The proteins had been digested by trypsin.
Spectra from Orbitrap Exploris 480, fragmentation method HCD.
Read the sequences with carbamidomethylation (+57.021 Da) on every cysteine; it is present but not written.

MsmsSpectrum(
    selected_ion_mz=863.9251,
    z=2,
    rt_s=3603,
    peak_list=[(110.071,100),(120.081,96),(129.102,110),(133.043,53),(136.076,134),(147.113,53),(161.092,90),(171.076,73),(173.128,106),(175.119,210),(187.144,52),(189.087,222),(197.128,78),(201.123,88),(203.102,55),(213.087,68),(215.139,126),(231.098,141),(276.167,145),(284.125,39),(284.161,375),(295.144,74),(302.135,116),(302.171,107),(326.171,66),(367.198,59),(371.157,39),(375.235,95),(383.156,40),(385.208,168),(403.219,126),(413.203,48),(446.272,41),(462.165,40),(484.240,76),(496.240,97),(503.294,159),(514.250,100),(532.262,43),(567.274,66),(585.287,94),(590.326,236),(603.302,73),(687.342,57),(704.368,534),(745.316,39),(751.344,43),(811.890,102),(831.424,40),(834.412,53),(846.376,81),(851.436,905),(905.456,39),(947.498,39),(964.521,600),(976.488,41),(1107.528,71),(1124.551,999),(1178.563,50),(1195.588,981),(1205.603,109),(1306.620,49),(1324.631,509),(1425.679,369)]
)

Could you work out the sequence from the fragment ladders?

The precursor, m/z 863.9251 with charge state 2+, has neutral mass 1725.836 Da.

From a start of water plus a proton (19.018), the y ions read from the C-terminal end:
y1 175.119: +156.101 = R
y2 276.167: +101.048 = T
y3 375.235: +99.068 = V
y4 446.272: +71.037 = A
y5 503.294: +57.022 = G
y6 590.326: +87.032 = S
y7 704.368: +114.042 = N
y8 851.436: +147.068 = F
y9 964.521: +113.085 = L/I
y10 1124.551: +160.030 = C(+57.02)
y11 1195.588: +71.037 = A
y12 1324.631: +129.043 = E
y13 1425.679: +101.048 = T
Gap from the last y ion to MH+: 301.16 = a stretch of undetermined residues

The b ions, taken from the N-terminus, build up from a proton (1.007):
b2 189.087: +188.080 = a gap that fits G + M, or S + T (order open)
b3 302.171: +113.084 = L/I
b4 403.219: +101.048 = T
b5 532.262: +129.043 = E
b6 603.302: +71.040 = A

Partial sequence: <gap 188.080>LTEACLFNSGAVTR. Each L may be isoleucine.

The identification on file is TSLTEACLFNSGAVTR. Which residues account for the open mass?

188.080 = TS (calculated 188.080)
Peptide mass: 1725.836 Da (calculated).

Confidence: firm, 99%
Marked peaks:
120.081	immonium F
133.043	immonium C(cam)
161.092	a2
171.076	b2-H2O
173.128	internal-SL-CO
175.119	y1
187.144	internal-LT-CO
189.087	b2
197.128	internal-LT-H2O
201.123	internal-SL
203.102	internal-TE-CO
213.087	internal-TE-H2O
215.139	internal-LT
231.098	internal-TE
276.167	y2
284.125	internal-TEA-H2O
284.161	b3-H2O
302.135	internal-TEA
302.171	b3
375.235	y3
385.208	b4-H2O
403.219	b4
446.272	y4
462.165	internal-TEAC
503.294	y5
514.250	b5-H2O
532.262	b5
585.287	b6-H2O
590.326	y6
603.302	b6
687.342	y7-NH3
704.368	y7
745.316	b7-H2O
834.412	y8-NH3
851.436	y8
947.498	y9-NH3
964.521	y9
1107.528	y10-NH3
1124.551	y10
1178.563	y11-NH3
1195.588	y11
1306.620	y12-H2O
1324.631	y12
1425.679	y13